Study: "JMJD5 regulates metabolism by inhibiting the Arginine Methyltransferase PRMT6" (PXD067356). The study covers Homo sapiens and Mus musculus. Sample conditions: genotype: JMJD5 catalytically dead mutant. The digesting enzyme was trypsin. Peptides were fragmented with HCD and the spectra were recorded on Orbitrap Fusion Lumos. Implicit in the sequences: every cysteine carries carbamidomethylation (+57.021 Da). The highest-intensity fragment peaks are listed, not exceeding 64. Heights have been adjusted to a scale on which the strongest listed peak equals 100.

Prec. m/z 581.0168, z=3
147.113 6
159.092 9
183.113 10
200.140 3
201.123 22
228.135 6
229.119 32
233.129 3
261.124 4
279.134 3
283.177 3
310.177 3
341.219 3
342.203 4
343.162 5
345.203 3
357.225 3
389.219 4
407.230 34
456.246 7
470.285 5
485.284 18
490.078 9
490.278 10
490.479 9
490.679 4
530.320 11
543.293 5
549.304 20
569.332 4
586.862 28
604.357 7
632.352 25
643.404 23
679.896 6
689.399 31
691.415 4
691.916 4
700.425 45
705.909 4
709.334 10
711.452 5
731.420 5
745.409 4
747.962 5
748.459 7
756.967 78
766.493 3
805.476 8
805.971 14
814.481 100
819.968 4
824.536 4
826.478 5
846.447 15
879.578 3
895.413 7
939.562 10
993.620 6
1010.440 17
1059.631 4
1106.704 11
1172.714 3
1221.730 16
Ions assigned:
y1+ 147.113
y2+ 310.177
y3+ 407.230
y6+ 689.399
y6++ 345.203
y9+ 1059.631
y9++ 530.320
y10+ 1172.714
y10++ 586.862
y11++ 643.404
y12++ 700.425
y13++ 756.967
y14++ 814.481
b2+ 229.119
b3+ 342.203
b4+ 456.246
b5+ 569.332
b8+ 939.562
b8++ 470.285
y3-H2O+ 389.219
y12-H2O++ 691.415
y12-NH3++ 691.916
y13-H2O++ 747.962
y13-NH3++ 748.459
y14-H2O++ 805.476
y14-NH3++ 805.971
a2+ 201.123
int(LN-CO) 200.140
int(LN) 228.135
int(PY-CO) 233.129
int(PY) 261.124
int(PGK) 283.177
int(LNL) 341.219
int(DLN) 343.162
int(PGKPY) 543.293
Proposed sequence: IDLNLLTRIPGKPYK
Conf.: 99%
Modifications: none | Chemical formula: C81H137N21O21 | Calculated mass: 1740.0298 Da | Precursor error: -0.7 ppm | Backbone bonds with an ion: 11 of 14 | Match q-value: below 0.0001 | Precursor neutral mass: 1740.029 Da
Likely also present: RSIQFVDWCPTGFK [z=3] - b3+ 357.225, b4+ 485.284, y5+ 549.304, b5+ 632.352, y6+ 709.334, b6+ 731.420, b7+ 846.447, y7+ 895.413, y8+ 1010.440